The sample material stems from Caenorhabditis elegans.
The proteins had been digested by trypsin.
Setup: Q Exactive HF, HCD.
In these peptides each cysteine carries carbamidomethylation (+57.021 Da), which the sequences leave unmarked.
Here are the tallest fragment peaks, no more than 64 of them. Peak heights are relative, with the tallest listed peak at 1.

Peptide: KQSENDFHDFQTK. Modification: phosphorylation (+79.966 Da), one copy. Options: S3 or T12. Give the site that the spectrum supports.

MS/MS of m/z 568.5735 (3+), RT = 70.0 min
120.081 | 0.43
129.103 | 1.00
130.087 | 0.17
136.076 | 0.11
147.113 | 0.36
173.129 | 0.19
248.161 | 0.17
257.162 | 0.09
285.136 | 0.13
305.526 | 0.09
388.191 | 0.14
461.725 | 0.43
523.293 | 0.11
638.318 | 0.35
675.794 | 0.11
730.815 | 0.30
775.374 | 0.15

The observation of y2 at 248.161, y7++ at 461.725 and y5 at 638.318 is consistent with S3 and inconsistent with T12. With the modification at S3, the peptide reads KQS(+79.97)ENDFHDFQTK.

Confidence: very strong
Matched peaks: y1 147.113, y2 248.161, y4 523.293, y5 638.318, y6 775.374, y6++ 388.191, y7++ 461.725, b2 257.162, y1-H2O 129.103, y1-NH3 130.087, b2-H2O++ 120.081, b5-H3PO4++ 285.136